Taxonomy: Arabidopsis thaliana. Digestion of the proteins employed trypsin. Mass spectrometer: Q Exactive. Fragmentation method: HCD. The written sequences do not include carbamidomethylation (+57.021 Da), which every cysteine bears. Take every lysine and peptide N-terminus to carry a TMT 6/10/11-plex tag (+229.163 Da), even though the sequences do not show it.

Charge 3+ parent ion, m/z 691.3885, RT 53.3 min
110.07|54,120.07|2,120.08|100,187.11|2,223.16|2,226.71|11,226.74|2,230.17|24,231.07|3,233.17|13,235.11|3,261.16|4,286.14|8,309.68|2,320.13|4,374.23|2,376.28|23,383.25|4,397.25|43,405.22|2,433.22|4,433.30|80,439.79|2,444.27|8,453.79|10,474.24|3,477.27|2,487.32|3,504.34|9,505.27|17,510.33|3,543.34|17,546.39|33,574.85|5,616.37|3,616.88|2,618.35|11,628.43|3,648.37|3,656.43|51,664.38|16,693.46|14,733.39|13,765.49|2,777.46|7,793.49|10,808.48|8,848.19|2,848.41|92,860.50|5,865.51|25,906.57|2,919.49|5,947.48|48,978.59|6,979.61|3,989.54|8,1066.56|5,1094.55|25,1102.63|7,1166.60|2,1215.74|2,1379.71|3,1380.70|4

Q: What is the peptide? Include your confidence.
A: SGMIDDVFIGDFLGK, probability 99%

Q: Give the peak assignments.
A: [(376.28, "y1+"), (433.30, "y2+"), (546.39, "y3+"), (693.46, "y4+"), (808.48, "y5+"), (865.51, "y6+"), (978.59, "y7+"), (374.23, "b2+"), (505.27, "b3+"), (618.35, "b4+"), (733.39, "b5+"), (848.41, "b6+"), (947.48, "b7+"), (1094.55, "b8+"), (477.27, "a3+"), (919.49, "a7+"), (1066.56, "a8+"), (231.07, "int(DD)"), (233.17, "int(FI-CO)"), (261.16, "int(FI)"), (286.14, "int(IGD)"), (320.13, "int(GDF)"), (120.08, "immonium F"), (230.17, "whole tag"), (979.61, "y7+ isotope")]
Looks chimeric with: VDVIHILEM(+15.99)LCQK [z=3] - b2+ 444.27, y2+ 504.34, b3+ 543.34, b4+ 656.43, y3+ 664.38, y4+ 777.46, b5+ 793.49, b6+ 906.57